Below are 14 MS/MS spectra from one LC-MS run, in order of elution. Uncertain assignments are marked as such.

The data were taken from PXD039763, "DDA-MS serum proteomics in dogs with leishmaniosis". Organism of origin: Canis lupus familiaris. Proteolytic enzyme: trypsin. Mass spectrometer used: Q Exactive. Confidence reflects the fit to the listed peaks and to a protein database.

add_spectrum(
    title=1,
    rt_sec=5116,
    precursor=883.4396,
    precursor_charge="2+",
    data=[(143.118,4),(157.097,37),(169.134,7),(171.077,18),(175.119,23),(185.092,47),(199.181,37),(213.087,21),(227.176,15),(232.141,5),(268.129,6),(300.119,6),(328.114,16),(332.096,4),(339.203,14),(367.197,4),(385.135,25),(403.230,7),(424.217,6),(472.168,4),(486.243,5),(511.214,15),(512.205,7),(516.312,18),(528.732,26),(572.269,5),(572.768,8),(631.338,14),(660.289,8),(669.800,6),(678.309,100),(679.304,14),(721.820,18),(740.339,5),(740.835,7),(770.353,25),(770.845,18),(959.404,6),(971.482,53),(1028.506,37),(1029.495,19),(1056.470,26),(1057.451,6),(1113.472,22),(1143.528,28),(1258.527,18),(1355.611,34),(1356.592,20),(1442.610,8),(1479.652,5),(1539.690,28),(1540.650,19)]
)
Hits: {"IIPSPDD[+57.0215]PNEDIVER": 0.65, "IIPSPDDPNE[+57.0215]DIVER": 0.05}
Localization is not certain.
Identified fragments under the best match: [(678.309, "y11^2"), (971.482, "y8"), (185.092, "PS internal"), (199.181, "a2"), (157.097, "PS-CO internal"), (1355.611, "y11"), (1143.528, "y9"), (1539.690, "y13"), (770.353, "y13^2"), (385.135, "PDD[+57.0215] internal"), (175.119, "y1"), (213.087, "PD internal"), (721.820, "y12^2"), (516.312, "y4"), (227.176, "b2"), (631.338, "y5"), (403.230, "y3"), (669.800, "y11-NH3^2"), (300.119, "SPD internal"), (572.269, "y9^2"), (486.243, "y8^2"), (472.168, "SPDD[+57.0215] internal")]

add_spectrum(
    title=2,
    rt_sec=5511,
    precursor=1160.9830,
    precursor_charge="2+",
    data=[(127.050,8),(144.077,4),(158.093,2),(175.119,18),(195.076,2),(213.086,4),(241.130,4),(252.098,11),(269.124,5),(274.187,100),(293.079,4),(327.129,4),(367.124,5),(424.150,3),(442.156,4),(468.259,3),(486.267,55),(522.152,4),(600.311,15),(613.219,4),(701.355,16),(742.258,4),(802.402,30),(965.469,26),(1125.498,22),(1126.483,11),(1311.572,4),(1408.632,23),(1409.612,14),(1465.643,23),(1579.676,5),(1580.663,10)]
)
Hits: {"NPDND[+57.0215]ENGPWC[+57.0215]YTTNPDVR": 0.45, "[+57.0215]-NPDNDENGPWC[+57.0215]YTTNPDVR": 0.15}
Localization is not certain.
Identified fragments under the best match: [(274.187, "y2"), (486.267, "y4"), (802.402, "y7"), (965.469, "y8"), (1408.632, "y11"), (1465.643, "y12"), (1125.498, "y9"), (175.119, "y1"), (701.355, "y6"), (600.311, "y5"), (1579.676, "y13"), (269.124, "NGP internal"), (327.129, "b3"), (1311.572, "y10"), (213.086, "PD internal"), (613.219, "b5"), (742.258, "b6"), (468.259, "y4-H2O"), (424.150, "b4-NH3"), (195.076, "b2-NH3"), (158.093, "y1-NH3")]

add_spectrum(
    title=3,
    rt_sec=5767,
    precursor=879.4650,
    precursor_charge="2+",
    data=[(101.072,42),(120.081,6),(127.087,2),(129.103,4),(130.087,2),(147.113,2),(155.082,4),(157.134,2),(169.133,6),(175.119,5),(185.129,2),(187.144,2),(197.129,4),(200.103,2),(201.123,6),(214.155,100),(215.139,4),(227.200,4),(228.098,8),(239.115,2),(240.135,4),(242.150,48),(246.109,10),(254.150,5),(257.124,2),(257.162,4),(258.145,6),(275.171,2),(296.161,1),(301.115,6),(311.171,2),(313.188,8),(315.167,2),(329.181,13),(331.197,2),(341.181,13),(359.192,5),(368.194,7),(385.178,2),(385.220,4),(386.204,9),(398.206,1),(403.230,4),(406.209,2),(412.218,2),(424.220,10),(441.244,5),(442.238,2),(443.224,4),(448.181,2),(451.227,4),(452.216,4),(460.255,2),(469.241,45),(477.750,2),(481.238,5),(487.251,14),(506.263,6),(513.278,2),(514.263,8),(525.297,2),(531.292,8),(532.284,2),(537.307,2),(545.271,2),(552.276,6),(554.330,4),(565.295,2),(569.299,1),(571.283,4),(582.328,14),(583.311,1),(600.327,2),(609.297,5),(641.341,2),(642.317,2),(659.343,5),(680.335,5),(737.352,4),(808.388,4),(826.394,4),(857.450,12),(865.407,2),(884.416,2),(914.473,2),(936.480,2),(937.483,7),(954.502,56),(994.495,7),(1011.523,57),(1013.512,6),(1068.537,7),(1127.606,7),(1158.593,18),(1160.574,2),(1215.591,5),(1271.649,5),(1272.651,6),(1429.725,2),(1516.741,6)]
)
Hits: {"[+57.0215]-ALSGTLFGPPTQQQQK": 0.75}
Identified fragments: [(214.155, "a2"), (1011.523, "y9"), (954.502, "y8"), (242.150, "b2"), (469.241, "b5-H2O"), (101.072, "a1"), (1158.593, "y10"), (487.251, "b5"), (582.328, "b6-H2O"), (329.181, "b3"), (857.450, "y7"), (246.109, "SGT internal"), (424.220, "PPTQ internal"), (386.204, "b4"), (228.098, "SGT-H2O internal"), (531.292, "y4"), (514.263, "y4-NH3"), (937.483, "y8-NH3"), (994.495, "y9-NH3"), (368.194, "b4-H2O"), (258.145, "y2-NH3"), (201.123, "LS internal"), (506.263, "y9^2"), (552.276, "PPTQQ internal"), (120.081, "F immonium"), (359.192, "LSGT internal"), (680.335, "PPTQQQ internal"), (659.343, "y5"), (155.082, "GP internal"), (129.103, "y1-H2O"), (403.230, "y3"), (571.283, "y10-NH3^2"), (215.139, "TL internal"), (257.162, "y2-H2O"), (385.220, "y3-H2O"), (197.129, "TL-H2O internal"), (257.124, "QQ internal"), (642.317, "y5-NH3"), (513.278, "y4-H2O"), (127.087, "GP-CO internal"), (936.480, "y8-H2O"), (600.327, "b6"), (1429.725, "y13"), (477.750, "y8^2"), (147.113, "y1"), (130.087, "y1-NH3"), (187.144, "TL-CO internal"), (311.171, "b3-H2O"), (275.171, "y2"), (296.161, "PPT internal")]

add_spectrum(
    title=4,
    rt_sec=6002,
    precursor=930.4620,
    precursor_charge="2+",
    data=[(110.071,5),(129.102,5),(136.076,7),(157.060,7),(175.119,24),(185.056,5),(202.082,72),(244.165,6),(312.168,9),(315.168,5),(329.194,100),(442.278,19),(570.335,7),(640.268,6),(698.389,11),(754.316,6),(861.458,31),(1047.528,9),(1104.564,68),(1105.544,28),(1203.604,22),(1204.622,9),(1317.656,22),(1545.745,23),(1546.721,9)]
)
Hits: {"SNIGGNNVGWYQQLPGR": 0.99}
Theoretical neutral mass: 1858.9074 Da
Precursor error: +1.1 ppm
Bond coverage: 11 of 16
Source protein: Ig-like domain-containing protein (A0A8P0TBZ8)
Residues: 46-62
Identified fragments: [(329.194, "y3"), (202.082, "b2"), (1104.564, "y9"), (861.458, "y7"), (175.119, "y1"), (1545.745, "y14"), (1317.656, "y11"), (442.278, "y4"), (698.389, "y6"), (312.168, "y3-NH3"), (1047.528, "y8"), (136.076, "Y immonium"), (570.335, "y5"), (640.268, "b7-NH3"), (185.056, "b2-NH3"), (315.168, "b3")]

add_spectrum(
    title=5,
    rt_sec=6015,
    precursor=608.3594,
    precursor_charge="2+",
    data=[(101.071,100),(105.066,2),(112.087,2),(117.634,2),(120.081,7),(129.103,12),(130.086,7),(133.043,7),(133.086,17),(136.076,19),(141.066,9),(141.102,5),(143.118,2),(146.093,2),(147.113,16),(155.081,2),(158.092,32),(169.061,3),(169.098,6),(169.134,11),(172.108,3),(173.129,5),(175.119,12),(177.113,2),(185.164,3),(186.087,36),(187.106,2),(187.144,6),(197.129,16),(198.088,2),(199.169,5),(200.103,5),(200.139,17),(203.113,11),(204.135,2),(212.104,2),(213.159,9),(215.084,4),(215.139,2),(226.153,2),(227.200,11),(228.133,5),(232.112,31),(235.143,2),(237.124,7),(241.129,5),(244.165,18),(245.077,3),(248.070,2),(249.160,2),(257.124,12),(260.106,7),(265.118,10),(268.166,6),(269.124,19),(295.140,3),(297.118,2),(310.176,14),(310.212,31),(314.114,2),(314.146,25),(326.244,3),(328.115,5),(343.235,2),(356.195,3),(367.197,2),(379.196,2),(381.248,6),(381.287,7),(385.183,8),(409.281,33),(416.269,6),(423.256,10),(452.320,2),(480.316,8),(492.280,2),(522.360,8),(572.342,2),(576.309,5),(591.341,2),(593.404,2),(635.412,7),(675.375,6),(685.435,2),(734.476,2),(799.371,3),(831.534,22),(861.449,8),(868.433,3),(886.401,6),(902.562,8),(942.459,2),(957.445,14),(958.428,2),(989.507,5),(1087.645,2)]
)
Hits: {"[+57.0215]-AGQAPVLVIYK": 0.85}
Theoretical neutral mass: 1214.7023 Da
Precursor error: +1.6 ppm
Bond coverage: 9 of 10
Identified fragments: [(101.071, "a1"), (186.087, "b2"), (409.281, "PVLV internal"), (158.092, "a2"), (310.212, "PVL internal"), (314.146, "b3"), (831.534, "y7"), (136.076, "Y immonium"), (147.113, "y1"), (310.176, "y2"), (129.103, "y1-H2O"), (257.124, "GQA internal"), (423.256, "y3"), (385.183, "b4"), (522.360, "PVLVI internal"), (902.562, "y8"), (635.412, "y5"), (130.086, "y1-NH3"), (416.269, "y7^2"), (381.248, "APVL internal"), (268.166, "APV internal"), (326.244, "LVI internal"), (1087.645, "y10"), (734.476, "y6"), (297.118, "b3-NH3")]

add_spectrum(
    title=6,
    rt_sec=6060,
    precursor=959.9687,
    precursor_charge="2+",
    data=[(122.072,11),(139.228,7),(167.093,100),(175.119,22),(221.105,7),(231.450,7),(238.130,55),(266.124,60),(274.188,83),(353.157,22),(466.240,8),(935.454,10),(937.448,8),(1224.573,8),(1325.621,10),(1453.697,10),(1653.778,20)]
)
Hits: {"H[+57.0215]ASLQTTSTGSGPFTDVR": 0.25, "[+57.0215]-HASLQTTSTGSGPFTDVR": 0.15}
Localization is not certain.
Identified fragments under the best match: [(167.093, "a1"), (274.188, "y2"), (266.124, "b2"), (238.130, "a2"), (175.119, "y1"), (353.157, "b3"), (1653.778, "y16"), (1325.621, "y13"), (935.454, "y9"), (1453.697, "y14"), (466.240, "b4"), (1224.573, "y12")]

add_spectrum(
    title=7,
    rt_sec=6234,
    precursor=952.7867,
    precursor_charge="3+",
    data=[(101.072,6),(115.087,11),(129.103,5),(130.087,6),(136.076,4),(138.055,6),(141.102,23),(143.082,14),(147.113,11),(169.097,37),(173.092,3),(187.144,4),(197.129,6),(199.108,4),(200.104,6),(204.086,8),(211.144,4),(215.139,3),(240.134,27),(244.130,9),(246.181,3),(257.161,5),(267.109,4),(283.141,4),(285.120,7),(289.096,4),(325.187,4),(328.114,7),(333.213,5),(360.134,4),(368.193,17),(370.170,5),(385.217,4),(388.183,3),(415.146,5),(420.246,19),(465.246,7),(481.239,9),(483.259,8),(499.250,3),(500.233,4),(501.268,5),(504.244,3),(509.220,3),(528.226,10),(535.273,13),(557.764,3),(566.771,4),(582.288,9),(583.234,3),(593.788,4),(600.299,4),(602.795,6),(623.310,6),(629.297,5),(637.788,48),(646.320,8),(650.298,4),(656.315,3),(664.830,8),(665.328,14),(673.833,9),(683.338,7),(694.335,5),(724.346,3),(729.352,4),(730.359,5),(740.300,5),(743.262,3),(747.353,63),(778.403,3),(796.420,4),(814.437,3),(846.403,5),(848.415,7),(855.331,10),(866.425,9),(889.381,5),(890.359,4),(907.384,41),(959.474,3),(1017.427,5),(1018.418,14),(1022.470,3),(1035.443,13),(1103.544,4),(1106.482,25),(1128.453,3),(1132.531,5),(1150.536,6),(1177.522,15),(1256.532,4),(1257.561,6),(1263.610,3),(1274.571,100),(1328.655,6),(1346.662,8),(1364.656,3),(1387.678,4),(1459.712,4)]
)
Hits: none found

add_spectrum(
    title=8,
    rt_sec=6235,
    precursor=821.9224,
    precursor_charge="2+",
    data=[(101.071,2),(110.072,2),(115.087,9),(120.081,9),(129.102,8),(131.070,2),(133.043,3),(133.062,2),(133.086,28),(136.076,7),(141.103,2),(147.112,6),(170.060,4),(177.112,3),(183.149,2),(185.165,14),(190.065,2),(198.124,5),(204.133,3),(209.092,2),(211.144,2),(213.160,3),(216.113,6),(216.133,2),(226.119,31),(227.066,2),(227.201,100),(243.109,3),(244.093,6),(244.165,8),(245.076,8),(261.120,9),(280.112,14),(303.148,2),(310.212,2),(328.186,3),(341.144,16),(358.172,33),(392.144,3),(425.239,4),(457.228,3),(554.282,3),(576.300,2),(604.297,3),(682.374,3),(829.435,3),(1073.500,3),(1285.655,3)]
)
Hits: {"VLDEFKPLVDEPQN": 0.99}
Theoretical neutral mass: 1641.8250 Da
Precursor error: +3.2 ppm
Bond coverage: 8 of 13
Identified fragments: [(358.172, "y3"), (341.144, "y3-NH3"), (185.165, "a2"), (120.081, "F immonium"), (261.120, "y2"), (244.093, "y2-NH3"), (425.239, "PLVD internal"), (554.282, "PLVDE internal"), (213.160, "b2"), (1285.655, "b11"), (392.144, "DEF internal"), (328.186, "b3"), (243.109, "y2-H2O"), (604.297, "b5"), (457.228, "b4"), (829.435, "b7"), (310.212, "PLV internal"), (101.071, "Q immonium"), (576.300, "a5"), (133.062, "y1")]

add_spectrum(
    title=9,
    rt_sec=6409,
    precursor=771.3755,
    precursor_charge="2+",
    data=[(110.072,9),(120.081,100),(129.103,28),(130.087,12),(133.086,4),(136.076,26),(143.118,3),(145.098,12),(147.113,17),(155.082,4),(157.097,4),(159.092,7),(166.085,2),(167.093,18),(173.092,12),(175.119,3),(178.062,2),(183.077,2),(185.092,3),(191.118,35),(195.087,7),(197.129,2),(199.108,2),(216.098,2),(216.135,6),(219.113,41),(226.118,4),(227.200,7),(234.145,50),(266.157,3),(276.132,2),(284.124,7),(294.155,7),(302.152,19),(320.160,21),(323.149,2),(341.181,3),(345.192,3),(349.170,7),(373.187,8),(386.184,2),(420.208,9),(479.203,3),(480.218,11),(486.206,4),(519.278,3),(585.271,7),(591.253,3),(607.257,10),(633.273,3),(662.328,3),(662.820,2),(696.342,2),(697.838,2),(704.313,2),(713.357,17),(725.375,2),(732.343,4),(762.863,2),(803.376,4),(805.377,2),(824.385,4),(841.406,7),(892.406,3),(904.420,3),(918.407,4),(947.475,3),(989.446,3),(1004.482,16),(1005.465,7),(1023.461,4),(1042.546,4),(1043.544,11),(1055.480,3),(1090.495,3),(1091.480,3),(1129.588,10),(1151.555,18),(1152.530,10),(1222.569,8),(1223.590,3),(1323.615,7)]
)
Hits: {"FATAFYQH[+57.0215]VADSK": 0.90}
Theoretical neutral mass: 1540.7310 Da
Precursor error: +3.5 ppm
Bond coverage: 12 of 12
Identified fragments: [(120.081, "F immonium"), (234.145, "y2"), (219.113, "b2"), (191.118, "a2"), (129.103, "y1-H2O"), (136.076, "Y immonium"), (320.160, "b3"), (302.152, "b3-H2O"), (1151.555, "y9"), (713.357, "y6"), (147.113, "y1"), (1004.482, "y8"), (145.098, "AT-CO internal"), (130.087, "y1-NH3"), (173.092, "AT internal"), (480.218, "H[+57.0215]VAD internal"), (420.208, "y4"), (110.072, "H immonium"), (373.187, "b4-H2O"), (1222.569, "y10"), (349.170, "y3"), (1323.615, "y11"), (841.406, "y7"), (1005.465, "b8-H2O"), (294.155, "H[+57.0215]V internal"), (216.135, "y2-H2O"), (155.082, "AT-H2O internal"), (824.385, "y7-NH3"), (1023.461, "b8"), (486.206, "YQH[+57.0215] internal"), (633.273, "FYQH[+57.0215] internal"), (662.328, "y11^2"), (519.278, "y5"), (697.838, "y12^2"), (696.342, "y6-NH3"), (762.863, "p-NH3^2")]

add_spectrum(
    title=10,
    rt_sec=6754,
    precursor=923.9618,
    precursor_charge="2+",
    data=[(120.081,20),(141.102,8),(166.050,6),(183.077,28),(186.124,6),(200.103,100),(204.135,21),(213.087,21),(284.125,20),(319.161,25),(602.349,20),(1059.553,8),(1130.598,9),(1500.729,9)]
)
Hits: {"AQFPDASATDLQGLIDK[+57.0215]": 0.25, "AQFPDASATDLQGLID[+57.0215]K": 0.10}
Localization is not certain.
Identified fragments under the best match: [(200.103, "b2"), (183.077, "b2-NH3"), (319.161, "y2"), (204.135, "y1"), (213.087, "PD internal"), (120.081, "F immonium"), (602.349, "y5"), (284.125, "PDA internal"), (1130.598, "y10"), (1500.729, "y14"), (1059.553, "y9"), (186.124, "y1-H2O")]

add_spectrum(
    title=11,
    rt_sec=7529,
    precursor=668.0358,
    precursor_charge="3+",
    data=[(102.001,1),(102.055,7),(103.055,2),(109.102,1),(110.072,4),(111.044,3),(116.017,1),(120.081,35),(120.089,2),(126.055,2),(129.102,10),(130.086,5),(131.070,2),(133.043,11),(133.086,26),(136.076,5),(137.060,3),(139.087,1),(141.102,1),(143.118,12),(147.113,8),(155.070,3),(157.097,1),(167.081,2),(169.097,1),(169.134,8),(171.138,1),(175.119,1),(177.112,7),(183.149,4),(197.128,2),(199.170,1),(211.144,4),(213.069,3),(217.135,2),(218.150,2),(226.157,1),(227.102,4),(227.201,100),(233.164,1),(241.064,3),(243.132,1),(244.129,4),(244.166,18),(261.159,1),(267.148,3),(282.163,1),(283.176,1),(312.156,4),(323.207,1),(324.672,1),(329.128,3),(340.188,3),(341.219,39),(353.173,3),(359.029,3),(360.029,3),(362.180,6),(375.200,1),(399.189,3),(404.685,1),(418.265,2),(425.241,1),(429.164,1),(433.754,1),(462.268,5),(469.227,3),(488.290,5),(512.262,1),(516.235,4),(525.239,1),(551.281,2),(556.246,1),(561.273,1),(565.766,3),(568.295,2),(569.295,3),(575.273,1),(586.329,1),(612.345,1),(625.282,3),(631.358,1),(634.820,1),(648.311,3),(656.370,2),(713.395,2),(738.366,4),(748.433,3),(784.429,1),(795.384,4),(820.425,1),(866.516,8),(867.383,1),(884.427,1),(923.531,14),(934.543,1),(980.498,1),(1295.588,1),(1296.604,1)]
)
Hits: {"IPVDSPELEVPLTH[+57.0215]SIAK": 0.40}
Identified fragments: [(923.531, "y8"), (129.102, "y1-H2O"), (147.113, "y1"), (102.055, "E immonium"), (462.268, "y8^2"), (130.086, "y1-NH3"), (211.144, "b2"), (183.149, "a2"), (110.072, "H immonium"), (738.366, "b7"), (218.150, "y2"), (713.395, "y6"), (418.265, "y4"), (612.345, "y5"), (425.241, "b4"), (980.498, "b9")]

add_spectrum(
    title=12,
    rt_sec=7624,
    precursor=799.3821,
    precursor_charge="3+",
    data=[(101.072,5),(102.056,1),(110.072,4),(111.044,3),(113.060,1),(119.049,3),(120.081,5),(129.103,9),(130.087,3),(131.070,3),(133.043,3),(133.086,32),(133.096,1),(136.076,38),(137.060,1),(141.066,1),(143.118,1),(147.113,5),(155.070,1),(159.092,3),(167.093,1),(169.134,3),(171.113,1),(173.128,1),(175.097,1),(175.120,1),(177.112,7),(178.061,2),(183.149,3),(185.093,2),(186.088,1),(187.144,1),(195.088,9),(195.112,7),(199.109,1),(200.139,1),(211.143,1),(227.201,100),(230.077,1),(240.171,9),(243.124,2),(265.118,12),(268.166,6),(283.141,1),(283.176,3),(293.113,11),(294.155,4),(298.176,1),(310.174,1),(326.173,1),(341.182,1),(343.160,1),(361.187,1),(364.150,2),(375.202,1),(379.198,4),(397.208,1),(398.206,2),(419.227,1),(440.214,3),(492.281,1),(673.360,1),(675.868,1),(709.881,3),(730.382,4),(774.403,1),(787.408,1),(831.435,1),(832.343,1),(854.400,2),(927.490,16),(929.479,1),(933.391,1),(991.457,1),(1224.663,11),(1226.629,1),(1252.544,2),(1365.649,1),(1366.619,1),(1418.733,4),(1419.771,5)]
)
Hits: {"YEANPLDNIIFDHNDNISYK isolated at M+1": 0.85}
Theoretical neutral mass: 2394.1128 Da
Bond coverage: 8 of 19
Source protein: Complement factor H (CFH, A0A8C0S2A6)
Residues: 757-776
Identified fragments: [(136.076, "Y immonium"), (265.118, "a2"), (293.113, "b2"), (129.103, "y1-H2O"), (147.113, "y1"), (120.081, "F immonium"), (110.072, "H immonium"), (379.198, "y3-H2O"), (440.214, "NPLD internal"), (130.087, "y1-NH3"), (364.150, "b3"), (854.400, "y14^2"), (1252.544, "y10"), (310.174, "y2"), (102.056, "E immonium"), (397.208, "y3"), (326.173, "PLD internal"), (991.457, "b17-NH3^2"), (343.160, "LDN internal"), (1365.649, "y11"), (199.109, "y3^2"), (492.281, "y4-H2O"), (283.141, "ANP internal")]

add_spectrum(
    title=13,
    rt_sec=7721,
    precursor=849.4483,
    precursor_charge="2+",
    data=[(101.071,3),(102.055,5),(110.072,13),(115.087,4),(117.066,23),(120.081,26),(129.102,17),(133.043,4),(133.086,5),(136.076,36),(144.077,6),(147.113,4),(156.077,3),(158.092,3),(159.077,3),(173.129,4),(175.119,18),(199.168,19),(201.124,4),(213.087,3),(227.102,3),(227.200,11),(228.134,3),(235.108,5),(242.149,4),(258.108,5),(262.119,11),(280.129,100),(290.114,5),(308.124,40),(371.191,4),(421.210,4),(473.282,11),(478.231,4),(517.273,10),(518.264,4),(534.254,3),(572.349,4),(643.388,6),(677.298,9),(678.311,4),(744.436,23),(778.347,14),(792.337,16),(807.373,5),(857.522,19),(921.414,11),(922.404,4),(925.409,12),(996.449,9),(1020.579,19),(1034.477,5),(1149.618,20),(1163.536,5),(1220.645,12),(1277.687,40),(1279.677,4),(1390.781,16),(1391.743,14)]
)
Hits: {"[+57.0215]-SYLGAEYITAVANLR": 0.65}
Identified fragments: [(280.129, "a2"), (308.124, "b2"), (1277.687, "y12"), (136.076, "Y immonium"), (744.436, "y7"), (117.066, "a1"), (1149.618, "y10"), (1020.579, "y9"), (857.522, "y8"), (175.119, "y1"), (1390.781, "y13"), (473.282, "y4"), (643.388, "y6"), (258.108, "GAE internal"), (290.114, "b2-H2O"), (102.055, "E immonium"), (678.311, "b6"), (572.349, "y5"), (478.231, "b4"), (242.149, "LGA internal"), (421.210, "b3"), (371.191, "LGAE internal"), (228.134, "NL internal"), (158.092, "y1-NH3")]

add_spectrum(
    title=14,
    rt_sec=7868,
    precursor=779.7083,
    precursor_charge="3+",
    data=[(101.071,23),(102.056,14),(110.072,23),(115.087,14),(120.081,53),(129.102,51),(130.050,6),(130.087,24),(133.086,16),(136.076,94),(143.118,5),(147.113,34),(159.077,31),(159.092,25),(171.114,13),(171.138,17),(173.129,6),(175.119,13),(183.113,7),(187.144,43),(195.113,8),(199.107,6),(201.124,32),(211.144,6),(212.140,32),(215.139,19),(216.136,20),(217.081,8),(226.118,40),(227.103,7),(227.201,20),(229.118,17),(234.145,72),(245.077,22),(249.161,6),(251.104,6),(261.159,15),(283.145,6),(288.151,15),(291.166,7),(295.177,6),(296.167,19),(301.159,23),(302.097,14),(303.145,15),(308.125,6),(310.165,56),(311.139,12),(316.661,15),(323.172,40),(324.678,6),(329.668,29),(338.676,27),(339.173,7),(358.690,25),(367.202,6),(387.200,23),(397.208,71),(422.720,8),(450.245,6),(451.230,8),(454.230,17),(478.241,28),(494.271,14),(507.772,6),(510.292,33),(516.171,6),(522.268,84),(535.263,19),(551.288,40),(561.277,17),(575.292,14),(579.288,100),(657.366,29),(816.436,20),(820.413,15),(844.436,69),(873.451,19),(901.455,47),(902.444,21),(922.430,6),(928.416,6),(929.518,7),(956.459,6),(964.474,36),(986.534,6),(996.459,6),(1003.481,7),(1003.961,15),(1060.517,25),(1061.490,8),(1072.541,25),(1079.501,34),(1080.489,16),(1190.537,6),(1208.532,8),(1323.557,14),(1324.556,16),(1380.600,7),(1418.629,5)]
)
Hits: no peptide assigned